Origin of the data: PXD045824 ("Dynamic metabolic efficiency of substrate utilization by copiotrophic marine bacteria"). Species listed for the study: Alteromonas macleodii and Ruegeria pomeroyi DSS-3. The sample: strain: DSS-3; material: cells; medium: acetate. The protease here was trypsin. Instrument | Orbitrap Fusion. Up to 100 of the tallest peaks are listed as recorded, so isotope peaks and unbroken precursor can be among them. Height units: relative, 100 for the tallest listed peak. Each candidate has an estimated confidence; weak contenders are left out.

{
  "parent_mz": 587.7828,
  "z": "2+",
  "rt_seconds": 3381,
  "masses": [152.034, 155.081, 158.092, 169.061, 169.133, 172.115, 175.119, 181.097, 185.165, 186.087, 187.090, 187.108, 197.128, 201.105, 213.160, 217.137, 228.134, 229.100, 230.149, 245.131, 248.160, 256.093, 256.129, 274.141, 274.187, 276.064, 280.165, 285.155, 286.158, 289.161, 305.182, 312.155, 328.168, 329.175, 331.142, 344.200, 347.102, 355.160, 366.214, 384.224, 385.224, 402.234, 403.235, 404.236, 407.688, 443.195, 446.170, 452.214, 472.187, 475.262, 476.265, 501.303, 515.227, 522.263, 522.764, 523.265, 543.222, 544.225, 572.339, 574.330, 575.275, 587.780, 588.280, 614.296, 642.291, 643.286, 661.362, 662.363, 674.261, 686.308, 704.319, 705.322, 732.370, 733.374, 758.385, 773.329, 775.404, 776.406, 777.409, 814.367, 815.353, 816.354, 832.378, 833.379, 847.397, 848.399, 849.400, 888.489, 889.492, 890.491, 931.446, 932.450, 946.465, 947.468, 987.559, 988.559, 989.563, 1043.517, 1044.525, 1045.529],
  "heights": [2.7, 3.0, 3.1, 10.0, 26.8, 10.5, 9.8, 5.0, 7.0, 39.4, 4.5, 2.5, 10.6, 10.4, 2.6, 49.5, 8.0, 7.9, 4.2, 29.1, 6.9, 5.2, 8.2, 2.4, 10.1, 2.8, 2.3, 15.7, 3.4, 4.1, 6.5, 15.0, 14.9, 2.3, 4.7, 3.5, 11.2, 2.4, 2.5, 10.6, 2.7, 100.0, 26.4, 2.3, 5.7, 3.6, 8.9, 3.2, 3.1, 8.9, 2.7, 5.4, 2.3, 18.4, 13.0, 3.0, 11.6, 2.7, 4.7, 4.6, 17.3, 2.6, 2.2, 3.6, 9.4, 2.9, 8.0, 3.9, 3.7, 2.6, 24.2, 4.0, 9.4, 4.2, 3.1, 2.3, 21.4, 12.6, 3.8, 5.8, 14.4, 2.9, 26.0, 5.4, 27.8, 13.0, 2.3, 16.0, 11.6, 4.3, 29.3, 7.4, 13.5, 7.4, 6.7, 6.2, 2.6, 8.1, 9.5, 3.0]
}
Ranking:
1) MPVDC[+57.0215]AVPGTK - confident
Error: -1.0 ppm
Backbone bonds with an ion: 9 of 10
Protein: Aminomethyl transferase family protein (SPO1579, Q5LT35)
Location: 339-349
Precursor neutral mass: 1173.551 Da
Residues the ladder does not order: T10-K11
Interpreted peaks:
| m/z | ion |
|---|---|
| 248.160 | y2+ |
| 305.182 | y3+ |
| 402.234 | y4+ |
| 501.303 | y5+ |
| 572.339 | y6+ |
| 732.370 | y7+ |
| 847.397 | y8+ |
| 946.465 | y9+ |
| 1043.517 | y10+ |
| 522.263 | y10++ |
| 229.100 | b2+ |
| 328.168 | b3+ |
| 443.195 | b4+ |
| 674.261 | b6+ |
| 773.329 | b7+ |
| 230.149 | y2-H2O+ |
| 384.224 | y4-H2O+ |
| 201.105 | a2+ |
| 587.780 | parent++ |
| 256.129 | internal PGT |
| 312.155 | internal PVD |
| 331.142 | internal C[+57.0215]AV |
| 347.102 | internal DC[+57.0215]A |
| 446.170 | internal VDC[+57.0215]A |
| 472.187 | internal PVDC[+57.0215] |
| 543.222 | internal PVDC[+57.0215]A |
| 642.291 | internal PVDC[+57.0215]AV |
| 329.175 | b3+ isotope |
| 385.224 | y4-H2O+ isotope |
| 403.235 | y4+ isotope |
| 404.236 | y4+ 2nd isotope |
| 522.764 | y10++ isotope |
| 523.265 | y10++ 2nd isotope |
| 544.225 | internal PVDC[+57.0215]A isotope |
| 588.280 | parent++ isotope |
| 733.374 | y7+ isotope |
| 848.399 | y8+ isotope |
| 849.400 | y8+ 2nd isotope |
| 947.468 | y9+ isotope |
Looks chimeric with: MLVQEGDEVR/2 at m/z 588.29, with y1+ 175.119, b2+ 245.131, y2+ 274.187, b3+ 344.200, y5+ 575.275, y6+ 704.319, y7+ 832.378, y8+ 931.446, y9+ 1044.525